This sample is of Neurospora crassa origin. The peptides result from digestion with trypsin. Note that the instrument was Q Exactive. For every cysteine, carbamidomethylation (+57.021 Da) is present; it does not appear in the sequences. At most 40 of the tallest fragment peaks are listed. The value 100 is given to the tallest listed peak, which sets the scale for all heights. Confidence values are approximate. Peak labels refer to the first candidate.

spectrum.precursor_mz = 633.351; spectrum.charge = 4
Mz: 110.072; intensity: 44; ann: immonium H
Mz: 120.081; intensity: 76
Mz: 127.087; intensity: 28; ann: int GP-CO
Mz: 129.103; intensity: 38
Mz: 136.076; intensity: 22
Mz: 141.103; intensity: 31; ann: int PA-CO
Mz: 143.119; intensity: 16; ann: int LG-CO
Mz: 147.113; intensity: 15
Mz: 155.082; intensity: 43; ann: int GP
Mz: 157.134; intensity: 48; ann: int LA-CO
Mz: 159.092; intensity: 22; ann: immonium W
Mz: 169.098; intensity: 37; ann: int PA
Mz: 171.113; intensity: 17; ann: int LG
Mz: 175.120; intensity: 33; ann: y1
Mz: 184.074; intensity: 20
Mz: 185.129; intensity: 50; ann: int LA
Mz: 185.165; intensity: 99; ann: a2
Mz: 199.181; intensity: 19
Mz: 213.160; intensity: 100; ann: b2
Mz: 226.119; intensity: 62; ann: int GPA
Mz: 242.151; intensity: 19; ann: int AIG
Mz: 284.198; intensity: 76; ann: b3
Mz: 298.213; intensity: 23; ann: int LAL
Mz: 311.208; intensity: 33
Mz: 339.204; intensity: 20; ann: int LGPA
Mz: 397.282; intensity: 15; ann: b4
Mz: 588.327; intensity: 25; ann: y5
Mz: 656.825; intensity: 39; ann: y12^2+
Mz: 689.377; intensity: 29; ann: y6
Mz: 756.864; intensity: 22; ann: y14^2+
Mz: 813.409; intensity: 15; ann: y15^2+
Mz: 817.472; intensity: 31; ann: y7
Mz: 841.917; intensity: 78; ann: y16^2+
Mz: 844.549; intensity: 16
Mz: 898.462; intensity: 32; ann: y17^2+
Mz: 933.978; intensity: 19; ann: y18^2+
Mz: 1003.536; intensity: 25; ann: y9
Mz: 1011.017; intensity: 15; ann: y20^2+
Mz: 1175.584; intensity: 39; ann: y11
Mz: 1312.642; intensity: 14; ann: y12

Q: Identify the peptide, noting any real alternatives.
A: VLALLGPAIGLAEHGDADKTGGLWR
Probability: 99%
Other candidates: none

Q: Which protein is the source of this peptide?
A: Oxysterol binding protein (NCU08578, Q7S021), residues 364 to 388.